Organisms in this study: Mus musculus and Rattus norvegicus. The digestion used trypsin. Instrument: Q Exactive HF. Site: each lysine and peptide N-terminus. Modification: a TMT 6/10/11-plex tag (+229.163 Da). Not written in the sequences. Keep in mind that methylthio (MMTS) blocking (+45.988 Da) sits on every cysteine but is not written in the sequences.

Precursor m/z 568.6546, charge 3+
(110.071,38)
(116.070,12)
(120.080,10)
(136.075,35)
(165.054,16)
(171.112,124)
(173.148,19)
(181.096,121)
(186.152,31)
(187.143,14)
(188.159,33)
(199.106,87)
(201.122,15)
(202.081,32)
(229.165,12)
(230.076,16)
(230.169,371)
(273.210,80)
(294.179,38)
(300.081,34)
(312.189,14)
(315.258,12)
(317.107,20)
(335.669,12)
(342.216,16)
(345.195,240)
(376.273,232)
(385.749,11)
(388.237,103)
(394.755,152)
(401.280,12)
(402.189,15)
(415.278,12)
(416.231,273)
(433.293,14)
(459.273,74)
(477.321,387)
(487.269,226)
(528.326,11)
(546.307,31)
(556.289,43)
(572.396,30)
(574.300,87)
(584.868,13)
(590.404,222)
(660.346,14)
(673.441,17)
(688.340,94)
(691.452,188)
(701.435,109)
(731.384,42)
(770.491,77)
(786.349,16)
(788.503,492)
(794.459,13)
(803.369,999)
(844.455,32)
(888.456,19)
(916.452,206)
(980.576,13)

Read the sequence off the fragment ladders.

Taking the precursor at m/z 568.6546 with its charge of 3+, we get a neutral mass of 1702.942 Da.

y series read C-terminus first; origin at water plus a proton (19.018):
y1 376.273: +357.255 = K(+229.16)
y2 477.321: +101.048 = T
y3 590.404: +113.083 = L/I
y4 691.452: +101.048 = T
y5 788.503: +97.051 = P
From the end of the y ladder to the whole peptide (MH+): 915.45 = an unread stretch

b fragments, read from the N-terminus, starting with one proton (1.007):
b1 345.195: +344.188 = D with the terminal +229.16
b2 416.231: +71.036 = A
b3 487.269: +71.038 = A
b4 574.300: +87.031 = S
b5 688.340: +114.040 = N
b6 803.369: +115.029 = D
b7 916.452: +113.083 = L/I

The spectrum matches DAASNDIPTLTK, whose calculated mass is 1702.951 Da. The mass differences alone cannot distinguish L from I.

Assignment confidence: firm
Matched peaks: 171.112 is int(PT-CO); 181.096 is int(PT-H2O); 199.106 is int(PT); 202.081 is int(SN); 230.076 is int(ND); 230.169 is tag ion; 294.179 is int(IPT-H2O); 312.189 is int(IPT); 317.107 is int(SND); 345.195 is b1; 376.273 is y1; 385.749 is y5-H2O 2+; 388.237 is a2; 394.755 is y5 2+; 416.231 is b2; 459.273 is a3; 477.321 is y2; 487.269 is b3; 546.307 is a4; 556.289 is b4-H2O; 572.396 is y3-H2O; 574.300 is b4; 590.404 is y3; 660.346 is a5; 673.441 is y4-H2O; 688.340 is b5; 691.452 is y4; 770.491 is y5-H2O; 786.349 is b6-NH3; 788.503 is y5; 803.369 is b6; 888.456 is a7; 916.452 is b7